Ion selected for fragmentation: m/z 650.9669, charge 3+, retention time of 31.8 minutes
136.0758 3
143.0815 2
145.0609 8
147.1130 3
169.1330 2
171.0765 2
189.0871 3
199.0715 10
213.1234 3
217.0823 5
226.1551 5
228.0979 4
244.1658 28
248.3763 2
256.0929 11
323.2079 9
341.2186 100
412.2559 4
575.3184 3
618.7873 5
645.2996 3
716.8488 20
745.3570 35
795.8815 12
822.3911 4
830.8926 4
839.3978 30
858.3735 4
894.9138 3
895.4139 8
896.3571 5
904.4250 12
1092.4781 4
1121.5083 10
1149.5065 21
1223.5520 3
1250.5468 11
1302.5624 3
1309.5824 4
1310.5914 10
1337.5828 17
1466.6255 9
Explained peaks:
341.2186: y3
745.3570: y13²⁺
839.3978: y15²⁺
244.1658: y2
716.8488: y12²⁺
795.8815: y14²⁺
256.0929: b3-H2O
199.0715: int(SE-H2O)
323.2079: y3-H2O
145.0609: b2
895.4139: y16-NH3²⁺
226.1551: y2-H2O
618.7873: y10²⁺
217.0823: int(SE)
412.2559: y4
830.8926: y15-NH3²⁺
189.0871: int(ST)
894.9138: y16-H2O²⁺
147.1130: y1
136.0758: imm(Y)
575.3184: y5
171.0765: int(ST-H2O)
Candidate: GSESTGPVTC(cam)RDEYAPPK
Match probability: 99%
Chemical formula: C81H127N23O31S
Calculated mass: 1949.8789 Da
Error: -0.0 ppm
Share of listed intensity explained: 70%
Bonds covered: 11 of 17
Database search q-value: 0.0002
Protein match: Titin (Ttn, A2ASS6)
Location: 30817-30834
Species: Mus musculus
Observed mass: 1949.879 Da
Order not fixed by the main ion series: G1-S2, P7-V8, T9-E13

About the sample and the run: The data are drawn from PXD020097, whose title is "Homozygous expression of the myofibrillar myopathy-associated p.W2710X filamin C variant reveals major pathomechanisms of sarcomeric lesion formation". The biological material was derived from Mus musculus. Proteolytic enzyme: trypsin. The mass spectrometer used for acquisition was Q Exactive.